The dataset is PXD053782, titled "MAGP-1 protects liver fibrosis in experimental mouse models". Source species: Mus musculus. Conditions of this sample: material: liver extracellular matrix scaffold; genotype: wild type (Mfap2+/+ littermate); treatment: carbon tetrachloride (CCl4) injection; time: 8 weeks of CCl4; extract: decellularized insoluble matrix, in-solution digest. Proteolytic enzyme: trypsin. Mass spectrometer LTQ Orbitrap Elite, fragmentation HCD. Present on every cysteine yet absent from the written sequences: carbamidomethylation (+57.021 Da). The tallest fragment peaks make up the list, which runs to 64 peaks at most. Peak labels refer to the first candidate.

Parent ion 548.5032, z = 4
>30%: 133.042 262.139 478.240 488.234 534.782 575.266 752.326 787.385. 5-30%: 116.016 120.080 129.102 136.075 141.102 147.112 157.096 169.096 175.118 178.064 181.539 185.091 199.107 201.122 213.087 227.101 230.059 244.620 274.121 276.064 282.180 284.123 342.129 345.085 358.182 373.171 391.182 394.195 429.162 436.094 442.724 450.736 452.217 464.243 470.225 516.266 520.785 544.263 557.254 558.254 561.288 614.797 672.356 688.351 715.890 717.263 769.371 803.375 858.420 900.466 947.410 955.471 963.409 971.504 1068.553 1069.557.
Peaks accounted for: 147.11 -> y1; 262.14 -> y2; 391.18 -> y3; 488.23 -> y4; 244.62 -> y4²⁺; 575.27 -> y5; 688.35 -> y6; 803.38 -> y7; 963.41 -> y8; 358.18 -> b3; 544.26 -> b4; 672.36 -> b5; 787.39 -> b6; 394.20 -> b6²⁺; 442.72 -> b7²⁺; 955.47 -> b8; 478.24 -> b8²⁺; 1068.55 -> b9; 534.78 -> b9²⁺; 614.80 -> b10²⁺; 752.33 -> b12²⁺; 129.10 -> y1-H2O; 373.17 -> y3-H2O; 470.23 -> y4-H2O; 557.25 -> y5-H2O; 769.37 -> b6-H2O; 516.27 -> a4; 141.10 -> internal PA-CO; 157.10 -> internal SP-CO; 169.10 -> internal PA; 185.09 -> internal SP; 199.11 -> internal PE-CO; 201.12 -> internal LS; 213.09 -> internal DP; 227.10 -> internal PE; 274.12 -> internal LC; 276.06 -> internal CD; 282.18 -> internal PAL; 284.12 -> internal DPA; 342.13 -> internal PED; 429.16 -> internal SPED; 436.09 -> internal CCD; 133.04 -> imm. C(cam); 1069.56 -> b9 isotope
Putative peptide: RNSWKDPALCCDLSPEDK - 99%
Modified residues: only the fixed ones | Monoisotopic mass: 2189.9834 Da | Error: +0.1 ppm | Share of listed intensity explained: 84% | Bonds covered: 15 of 17 | Order not fixed by the main ion series: R1-S3